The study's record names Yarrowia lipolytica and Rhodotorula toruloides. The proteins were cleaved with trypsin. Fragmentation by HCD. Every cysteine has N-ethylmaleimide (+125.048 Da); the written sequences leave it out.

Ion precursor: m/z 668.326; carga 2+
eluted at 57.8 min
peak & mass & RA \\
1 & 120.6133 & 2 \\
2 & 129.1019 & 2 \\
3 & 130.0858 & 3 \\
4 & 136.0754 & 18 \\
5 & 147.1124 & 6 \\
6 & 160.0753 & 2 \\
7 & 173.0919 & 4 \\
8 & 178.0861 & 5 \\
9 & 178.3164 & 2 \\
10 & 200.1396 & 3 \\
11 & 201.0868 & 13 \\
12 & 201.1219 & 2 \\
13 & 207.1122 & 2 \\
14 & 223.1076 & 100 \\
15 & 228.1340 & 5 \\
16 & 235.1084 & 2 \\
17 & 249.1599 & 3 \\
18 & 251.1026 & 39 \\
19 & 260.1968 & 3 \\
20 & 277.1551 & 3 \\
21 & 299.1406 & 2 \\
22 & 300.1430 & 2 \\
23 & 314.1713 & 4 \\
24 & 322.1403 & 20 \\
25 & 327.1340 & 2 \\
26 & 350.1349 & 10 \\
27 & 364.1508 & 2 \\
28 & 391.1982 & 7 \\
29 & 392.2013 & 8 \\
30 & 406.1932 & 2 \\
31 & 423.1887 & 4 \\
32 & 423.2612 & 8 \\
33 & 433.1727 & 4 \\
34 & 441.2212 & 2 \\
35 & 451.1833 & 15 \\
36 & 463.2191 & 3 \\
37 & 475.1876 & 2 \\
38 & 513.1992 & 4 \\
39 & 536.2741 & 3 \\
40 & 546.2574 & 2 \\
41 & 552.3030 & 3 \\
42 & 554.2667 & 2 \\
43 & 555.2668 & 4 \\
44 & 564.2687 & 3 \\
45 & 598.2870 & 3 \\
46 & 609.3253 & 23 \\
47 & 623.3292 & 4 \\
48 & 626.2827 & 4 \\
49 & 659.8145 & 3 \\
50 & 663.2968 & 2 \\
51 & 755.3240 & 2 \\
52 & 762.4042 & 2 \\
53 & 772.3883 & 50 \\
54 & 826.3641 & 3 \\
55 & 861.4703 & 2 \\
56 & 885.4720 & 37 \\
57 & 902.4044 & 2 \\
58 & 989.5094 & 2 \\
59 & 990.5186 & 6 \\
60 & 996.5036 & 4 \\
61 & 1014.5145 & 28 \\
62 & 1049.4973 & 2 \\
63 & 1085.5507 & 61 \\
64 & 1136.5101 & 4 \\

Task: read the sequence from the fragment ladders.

A neutral mass of 1334.637 Da follows from the precursor at m/z 668.326 with charge 2+.

y ladder from the C-terminus, baseline water + proton = 19.018:
y1 147.1124: +128.0946 = K
y2 260.1968: +113.0844 = L/I
y3 423.2612: +163.0644 = Y
y4 552.3030: +129.0418 = E
y5 609.3253: +57.0223 = G
y6 772.3883: +163.0630 = Y
y7 885.4720: +113.0837 = L/I
y8 1014.5145: +129.0425 = E
y9 1085.5507: +71.0362 = A
Between the last y ion and the whole peptide (MH+): 250.09 = perhaps S + Y (order unknown)

With a proton (1.007) as the starting point, the b ladder from the N-terminus reads:
b2 251.1026: +250.0953 = perhaps S + Y (order unknown)
b3 322.1403: +71.0377 = A
b4 451.1833: +129.0430 = E
b5 564.2687: +113.0854 = L/I

Sequence with mass gaps: [250.0953 Da]AELYGEYLK. Leu and Ile weigh the same, so both are written L.

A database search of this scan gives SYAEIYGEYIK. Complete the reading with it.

- SY: calculated 250.095, observed 250.0953
Total: 1334.639 Da calculated, 1334.637 Da from the precursor.

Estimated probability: 0.99
What each peak is: 129.1019 = y1-H2O | 130.0858 = y1-NH3 | 136.0754 = imm. Y | 147.1124 = y1 | 173.0919 = internal AE-CO | 201.0868 = internal AE | 207.1122 = internal YA-CO | 223.1076 = a2 | 235.1084 = internal YA | 249.1599 = internal IY-CO | 251.1026 = b2 | 260.1968 = y2 | 277.1551 = internal IY | 314.1713 = internal AEI | 322.1403 = b3 | 350.1349 = internal YGE | 364.1508 = internal YAE | 423.1887 = a4 | 423.2612 = y3 | 433.1727 = b4-H2O | 451.1833 = b4 | 463.2191 = internal EIYG | 513.1992 = internal YGEY | 536.2741 = a5 | 546.2574 = b5-H2O | 552.3030 = y4 | 564.2687 = b5 | 609.3253 = y5 | 659.8145 = prec-NH3 2+ | 772.3883 = y6 | 885.4720 = y7 | 996.5036 = y8-H2O | 1014.5145 = y8 | 1085.5507 = y9